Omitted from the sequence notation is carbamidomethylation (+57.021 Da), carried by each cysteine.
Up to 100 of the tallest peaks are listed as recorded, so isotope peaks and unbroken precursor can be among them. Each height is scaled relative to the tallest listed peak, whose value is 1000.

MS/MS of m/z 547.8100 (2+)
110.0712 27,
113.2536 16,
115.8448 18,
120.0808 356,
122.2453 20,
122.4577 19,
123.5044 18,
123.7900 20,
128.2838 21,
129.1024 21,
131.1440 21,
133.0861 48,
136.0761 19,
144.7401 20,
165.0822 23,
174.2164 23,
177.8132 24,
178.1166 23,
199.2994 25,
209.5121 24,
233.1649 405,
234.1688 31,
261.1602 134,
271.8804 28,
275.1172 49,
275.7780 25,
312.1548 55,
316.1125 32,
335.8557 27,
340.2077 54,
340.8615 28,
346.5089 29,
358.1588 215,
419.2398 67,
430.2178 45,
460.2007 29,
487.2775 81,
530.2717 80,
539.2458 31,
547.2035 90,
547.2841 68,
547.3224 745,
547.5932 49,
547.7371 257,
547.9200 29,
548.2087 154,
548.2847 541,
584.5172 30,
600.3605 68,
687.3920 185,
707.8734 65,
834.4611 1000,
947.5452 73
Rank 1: FLFSLFGQK[Label:13C(6)15N(2)] - 99%
Modified residues: a heavy SILAC label on K9
Formula: C49[13C]6H79N9[15N]2O12
Theoretical neutral mass: 1093.6052 Da
Intensity explained: 43%
Cleavages seen: 6 of 8
Observed mass: 1093.605 Da
Stretches of unproven order: G7-K9
Peak assignments: imm F = 120.0808 | a2 = 233.1649 | a2 13C = 234.1688 | b2 = 261.1602 | y3 = 340.2077 | y4 = 487.2775 | y5 = 600.3605 | y6 = 687.3920 | y7 = 834.4611 | y8 = 947.5452

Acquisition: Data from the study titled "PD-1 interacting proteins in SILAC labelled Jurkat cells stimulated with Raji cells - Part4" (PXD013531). The sample under study is from Homo sapiens. Conditions of this sample: strain: Jurkat T cells with heavy-labelled Raji B cells; material: PD-1-OST affinity-purified complexes from cell lysate; extract: Strep-Tactin affinity purification. Proteins were subjected to digestion with trypsin. Note that the instrument was Orbitrap Fusion Lumos. Fragment m/z values are singly charged equivalents where a charge could be assigned, and as recorded otherwise.